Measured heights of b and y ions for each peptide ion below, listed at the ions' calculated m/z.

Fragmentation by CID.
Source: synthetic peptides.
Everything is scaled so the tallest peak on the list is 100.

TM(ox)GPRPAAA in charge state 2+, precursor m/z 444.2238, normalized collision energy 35
(161.092 3) "y2"
(232.129 1) "y3"
(243.145 1) "y5^2+"
(249.090 34) "b2"
(280.136 1) "b5^2+"
(306.112 6) "b3"
(320.182 1) "y7^2+"
(329.182 20) "y4"
(364.181 10) "b7^2+"
(393.700 7) "y8^2+"
(399.700 71) "b8^2+"
(403.165 3) "b4"
(485.283 1) "y5"
(559.266 20) "b5"
(582.336 12) "y6"
(639.357 100) "y7"
(656.318 1) "b6"
(727.356 10) "b7"
(786.393 1) "y8"
(798.393 6) "b8"

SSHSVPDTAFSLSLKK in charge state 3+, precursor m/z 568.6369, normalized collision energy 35
(175.071 2) "b2"
(238.166 1) "y4^2+"
(249.619 1) "b5^2+"
(275.208 3) "y2"
(298.145 1) "b6^2+"
(312.130 12) "b3"
(338.224 4) "y6^2+"
(355.659 1) "b7^2+"
(388.292 8) "y3"
(399.162 8) "b4"
(406.183 10) "b8^2+"
(411.758 41) "y7^2+"
(441.701 13) "b9^2+"
(447.276 15) "y8^2+"
(475.324 28) "y4"
(497.800 79) "y9^2+"
(498.231 79) "b5"
(515.235 5) "b10^2+"
(558.751 9) "b11^2+"
(588.408 23) "y5"
(595.283 10) "b6"
(603.840 77) "y11^2+"
(615.293 2) "b12^2+"
(653.374 29) "y12^2+"
(658.810 15) "b13^2+"
(675.440 62) "y6"
(696.890 100) "y13^2+"
(710.310 20) "b7"
(715.352 4) "b14^2+"
(765.420 29) "y14^2+"
(779.399 8) "b15^2+"
(808.936 1) "y15^2+"
(811.358 7) "b8"
(822.508 52) "y7"
(882.395 30) "b9"
(893.545 10) "y8"
(994.593 2) "y9"
(1029.464 4) "b10"
(1109.620 1) "y10"
(1116.496 1) "b11"
(1206.673 3) "y11"
(1229.580 1) "b12"
(1316.612 1) "b13"
(1429.696 2) "b14"

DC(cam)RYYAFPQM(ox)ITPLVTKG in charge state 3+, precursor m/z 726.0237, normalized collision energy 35
(204.134 1) "y2"
(259.171 1) "y5^2+"
(276.065 1) "b2"
(298.118 1) "b4^2+"
(305.182 4) "y3"
(307.697 1) "y6^2+"
(358.221 1) "y7^2+"
(404.250 1) "y4"
(414.763 1) "y8^2+"
(415.169 1) "b6^2+"
(432.166 1) "b3"
(488.281 5) "y9^2+"
(488.703 5) "b7^2+"
(517.334 1) "y5"
(537.229 2) "b8^2+"
(552.310 1) "y10^2+"
(595.229 2) "b4"
(600.836 100) "y11^2+"
(601.258 100) "b9^2+"
(614.387 10) "y6"
(674.371 24) "y12^2+"
(674.776 24) "b10^2+"
(709.889 3) "y13^2+"
(715.435 11) "y7"
(731.318 1) "b11^2+"
(758.293 3) "b5"
(781.842 13) "b12^2+"
(791.421 1) "y14^2+"
(828.519 7) "y8"
(829.330 13) "b6"
(830.368 5) "b13^2+"
(872.953 1) "y15^2+"
(886.910 3) "b14^2+"
(936.445 19) "b15^2+"
(951.003 1) "y16^2+"
(975.554 5) "y9"
(976.398 49) "b7"
(986.968 10) "b16^2+"
(1051.016 1) "b17^2+"
(1073.451 1) "b8"
(1103.613 1) "y10"
(1200.666 4) "y11"
(1201.510 4) "b9"
(1347.734 1) "y12"
(1348.545 1) "b10"
(1461.629 1) "b11"
(1562.677 1) "b12"

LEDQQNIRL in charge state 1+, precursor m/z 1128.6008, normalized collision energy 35
(358.161 1) "b3"
(401.287 1) "y3"
(486.219 1) "b4"
(515.330 1) "y4"
(614.278 2) "b5"
(643.389 2) "y5"
(728.321 2) "b6"
(771.447 100) "y6"
(841.405 3) "b7"
(886.474 29) "y7"
(997.506 10) "b8"
(1015.517 56) "y8"

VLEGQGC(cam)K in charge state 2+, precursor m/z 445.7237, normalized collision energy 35
(147.113 5) "y1"
(213.160 27) "b2"
(275.126 3) "y5^2+"
(307.143 2) "y2"
(339.647 2) "y6^2+"
(342.202 9) "b3"
(364.165 7) "y3"
(396.189 18) "y7^2+"
(399.224 2) "b4"
(492.223 3) "y4"
(527.282 1) "b5"
(549.245 37) "y5"
(584.304 1) "b6"
(678.288 100) "y6"
(744.334 8) "b7"
(791.372 10) "y7"

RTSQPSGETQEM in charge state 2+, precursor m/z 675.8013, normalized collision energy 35
(258.156 1) "b2"
(279.101 4) "y2"
(329.169 1) "b6^2+"
(345.188 2) "b3"
(407.159 2) "y3"
(422.201 1) "b8^2+"
(473.247 62) "b4"
(508.207 10) "y4"
(536.755 7) "b10^2+"
(570.299 3) "b5"
(601.276 100) "b11^2+"
(637.250 1) "y5"
(657.331 13) "b6"
(694.271 3) "y6"
(714.353 3) "b7"
(781.303 1) "y7"
(843.396 23) "b8"
(878.356 52) "y8"
(944.443 11) "b9"
(1006.415 2) "y9"
(1072.502 24) "b10"
(1093.447 1) "y10"
(1194.494 1) "y11"
(1201.544 3) "b11"

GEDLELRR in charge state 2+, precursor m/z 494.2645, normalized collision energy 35
(175.119 10) "y1"
(187.071 4) "b2"
(287.177 2) "y4^2+"
(302.098 9) "b3"
(331.220 1) "y2"
(343.719 100) "y5^2+"
(401.233 68) "y6^2+"
(407.209 1) "b7^2+"
(415.182 2) "b4"
(444.304 13) "y3"
(465.754 1) "y7^2+"
(544.225 3) "b5"
(573.347 2) "y4"
(657.309 1) "b6"
(686.431 1) "y5"
(801.458 1) "y6"
(813.410 17) "b7"

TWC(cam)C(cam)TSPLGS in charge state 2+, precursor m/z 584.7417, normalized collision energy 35
(276.155 4) "y3"
(288.134 100) "b2"
(373.208 54) "y4"
(448.165 32) "b3"
(460.240 67) "y5"
(561.288 87) "y6"
(608.196 11) "b4"
(709.243 47) "b5"
(721.319 22) "y7"
(796.275 51) "b6"
(881.349 90) "y8"
(893.328 5) "b7"
(1006.412 53) "b8"
(1063.434 4) "b9"
(1067.428 1) "y9"

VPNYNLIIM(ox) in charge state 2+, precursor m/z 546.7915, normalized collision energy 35
(166.053 32) "y1"
(197.128 1) "b2"
(279.137 70) "y2"
(311.171 2) "b3"
(392.221 18) "y3"
(474.235 4) "b4"
(505.305 6) "y4"
(588.278 5) "b5"
(619.348 2) "y5"
(701.362 23) "b6"
(782.412 1) "y6"
(814.446 79) "b7"
(896.455 1) "y7"
(927.530 100) "b8"

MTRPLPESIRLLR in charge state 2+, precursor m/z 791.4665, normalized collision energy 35
(233.095 4) "b2"
(288.203 20) "y2"
(379.256 8) "y6^2+"
(389.197 85) "b3"
(401.287 15) "y3"
(413.218 8) "b7^2+"
(486.249 20) "b4"
(492.303 12) "y8^2+"
(513.276 18) "b9^2+"
(557.388 17) "y4"
(591.327 48) "b10^2+"
(597.372 51) "y10^2+"
(599.333 24) "b5"
(647.869 23) "b11^2+"
(670.472 13) "y5"
(675.422 14) "y11^2+"
(696.386 20) "b6"
(704.411 100) "b12^2+"
(725.946 12) "y12^2+"
(757.504 80) "y6"
(825.429 68) "b7"
(886.547 2) "y7"
(912.461 9) "b8"
(983.600 20) "y8"
(1025.545 21) "b9"
(1096.684 1) "y9"
(1181.646 16) "b10"
(1193.736 100) "y10"
(1294.730 7) "b11"
(1349.838 2) "y11"
(1407.814 26) "b12"

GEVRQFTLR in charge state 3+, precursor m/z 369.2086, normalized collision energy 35
(175.119 2) "y1"
(187.071 28) "b2"
(195.129 1) "y3^2+"
(221.624 2) "b4^2+"
(268.663 3) "y4^2+"
(285.653 11) "b5^2+"
(286.140 11) "b3"
(288.203 8) "y2"
(332.692 1) "y5^2+"
(359.188 16) "b6^2+"
(389.251 19) "y3"
(409.711 5) "b7^2+"
(410.743 16) "y6^2+"
(442.241 2) "b4"
(460.277 100) "y7^2+"
(466.253 2) "b8^2+"
(536.319 6) "y4"
(570.299 1) "b5"
(664.378 1) "y5"
(717.368 1) "b6"

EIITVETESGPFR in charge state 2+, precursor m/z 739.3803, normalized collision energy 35
(243.134 4) "b2"
(322.187 1) "y2"
(346.672 1) "y6^2+"
(356.218 5) "b3"
(397.196 1) "y7^2+"
(419.240 18) "y3"
(457.266 4) "b4"
(461.717 1) "y8^2+"
(476.262 45) "y4"
(511.251 2) "y9^2+"
(556.334 10) "b5"
(561.775 4) "y10^2+"
(563.294 35) "y5"
(618.317 19) "y11^2+"
(685.377 8) "b6"
(692.336 16) "y6"
(786.424 4) "b7"
(793.384 34) "y7"
(915.467 9) "b8"
(922.427 100) "y8"
(1002.499 17) "b9"
(1021.495 24) "y9"
(1059.520 4) "b10"
(1122.543 31) "y10"
(1156.573 1) "b11"
(1235.627 9) "y11"
(1303.642 3) "b12"
(1348.711 1) "y12"

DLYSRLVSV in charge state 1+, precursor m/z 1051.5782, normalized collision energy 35
(392.182 1) "b3"
(417.271 1) "y4"
(479.214 1) "b4"
(573.372 1) "y5"
(635.315 8) "b5"
(660.404 2) "y6"
(748.399 3) "b6"
(823.467 3) "y7"
(847.467 6) "b7"
(934.499 6) "b8"
(936.551 100) "y8"

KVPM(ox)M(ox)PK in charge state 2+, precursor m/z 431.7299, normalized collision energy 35
(147.113 4) "y1"
(228.171 17) "b2"
(236.633 1) "b4^2+"
(244.166 3) "y2"
(310.151 1) "b5^2+"
(318.148 10) "y5^2+"
(358.677 3) "b6^2+"
(367.682 6) "y6^2+"
(391.201 5) "y3"
(472.259 2) "b4"
(538.236 5) "y4"
(619.294 2) "b5"
(635.289 100) "y5"
(716.347 3) "b6"
(734.358 17) "y6"